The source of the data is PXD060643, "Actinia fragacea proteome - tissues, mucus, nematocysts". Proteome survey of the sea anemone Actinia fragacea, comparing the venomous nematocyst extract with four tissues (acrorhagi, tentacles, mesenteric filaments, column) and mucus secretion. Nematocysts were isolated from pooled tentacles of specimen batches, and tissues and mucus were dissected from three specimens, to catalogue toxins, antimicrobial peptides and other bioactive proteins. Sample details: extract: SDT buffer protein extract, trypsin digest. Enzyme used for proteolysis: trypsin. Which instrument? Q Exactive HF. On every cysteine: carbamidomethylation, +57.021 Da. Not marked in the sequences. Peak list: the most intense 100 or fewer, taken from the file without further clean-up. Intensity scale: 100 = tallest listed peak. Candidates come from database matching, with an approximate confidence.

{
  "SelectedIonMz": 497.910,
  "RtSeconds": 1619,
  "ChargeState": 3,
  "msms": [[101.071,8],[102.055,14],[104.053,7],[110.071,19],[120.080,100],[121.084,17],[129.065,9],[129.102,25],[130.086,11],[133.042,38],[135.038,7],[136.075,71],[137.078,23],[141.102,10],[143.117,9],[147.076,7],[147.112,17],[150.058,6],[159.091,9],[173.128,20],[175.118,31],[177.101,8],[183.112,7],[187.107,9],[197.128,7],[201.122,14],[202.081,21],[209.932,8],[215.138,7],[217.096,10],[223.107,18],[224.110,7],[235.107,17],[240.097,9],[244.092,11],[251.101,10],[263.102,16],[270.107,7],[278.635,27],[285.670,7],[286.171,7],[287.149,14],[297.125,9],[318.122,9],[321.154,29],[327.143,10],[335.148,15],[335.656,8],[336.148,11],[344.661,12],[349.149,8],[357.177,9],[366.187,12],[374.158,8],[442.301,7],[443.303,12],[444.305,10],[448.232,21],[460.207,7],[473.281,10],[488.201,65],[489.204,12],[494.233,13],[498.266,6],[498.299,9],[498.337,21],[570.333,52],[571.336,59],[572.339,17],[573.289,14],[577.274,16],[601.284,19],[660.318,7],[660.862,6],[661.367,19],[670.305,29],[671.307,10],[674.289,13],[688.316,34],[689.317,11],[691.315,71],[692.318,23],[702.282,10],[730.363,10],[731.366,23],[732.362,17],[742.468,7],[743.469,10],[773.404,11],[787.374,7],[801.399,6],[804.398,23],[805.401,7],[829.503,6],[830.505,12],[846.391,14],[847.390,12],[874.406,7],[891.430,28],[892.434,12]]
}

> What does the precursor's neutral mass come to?
Evaluating 3 × (m/z − 1.00728) gives 1490.708 Da.

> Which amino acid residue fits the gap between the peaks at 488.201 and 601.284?
The step is 113.083; leucine or isoleucine (L/I) has residue mass 113.084 and matches it.

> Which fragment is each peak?
y5: 691.315
b4: 488.201
Imm-C(cam): 133.042
b6: 688.316
y1: 175.118
b6-18: 670.305
y7: 891.430
y5 13C: 692.318
y6: 804.398
y3: 448.232
b5: 601.284
y4: 577.274
y2: 335.148
a5: 573.289
Imm-E: 102.055
y5-17: 674.289
b4 13C: 489.204
b6^2: 344.661
y7 13C: 892.434
a7: 773.404
b6 13C: 689.317
b6-18 13C: 671.307
y2-17: 318.122
internal-INE: 357.177
b6-18^2: 335.656
b3: 374.158
a4: 460.207
y7-17: 874.406
a6: 660.318
y6-17: 787.374
y6 13C: 805.401
b7: 801.399

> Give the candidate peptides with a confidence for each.
* RGCNISINEICR - 0.99

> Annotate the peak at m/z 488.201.
m/z 488.201 = b4; the first 4 residues (RGCN), charge 1+.

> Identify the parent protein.
Coronin (LOC116293970, A0A6P8HXL0, Actinia tenebrosa), residues 320 to 331.

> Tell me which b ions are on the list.
b3, b4, b5, b6 and b7.